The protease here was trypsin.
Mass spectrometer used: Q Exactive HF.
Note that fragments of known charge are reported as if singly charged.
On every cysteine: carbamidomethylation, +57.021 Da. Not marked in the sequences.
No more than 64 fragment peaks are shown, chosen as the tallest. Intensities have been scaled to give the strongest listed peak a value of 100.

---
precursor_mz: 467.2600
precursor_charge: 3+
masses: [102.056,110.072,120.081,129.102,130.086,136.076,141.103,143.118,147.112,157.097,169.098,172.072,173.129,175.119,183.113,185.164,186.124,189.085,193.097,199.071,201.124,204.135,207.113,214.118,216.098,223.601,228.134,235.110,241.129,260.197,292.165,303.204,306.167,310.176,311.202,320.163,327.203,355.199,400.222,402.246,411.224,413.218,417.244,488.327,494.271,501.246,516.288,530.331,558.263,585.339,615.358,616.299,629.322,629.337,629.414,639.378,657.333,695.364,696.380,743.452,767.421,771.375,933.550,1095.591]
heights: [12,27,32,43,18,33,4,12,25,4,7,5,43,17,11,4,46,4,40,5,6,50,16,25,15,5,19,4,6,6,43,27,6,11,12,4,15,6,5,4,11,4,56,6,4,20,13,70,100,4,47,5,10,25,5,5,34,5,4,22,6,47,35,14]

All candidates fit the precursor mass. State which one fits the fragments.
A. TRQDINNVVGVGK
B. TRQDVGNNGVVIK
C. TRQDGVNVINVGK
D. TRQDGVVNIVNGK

C: TRQDGVNVINVGK.

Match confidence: confident
Fragment assignments: 129.102 y1-18 | 130.086 y1-17 | 147.112 y1 | 186.124 y2-18 | 204.135 y2 | 241.129 b2-17 | 303.204 y3 | 320.163 b6-18^2+ | 327.203 internal NVI | 400.222 y4-17 | 417.244 y4 | 501.246 b4 | 530.331 y5 | 558.263 b5 | 629.337 a6 | 657.333 b6 | 743.452 y7 | 771.375 b7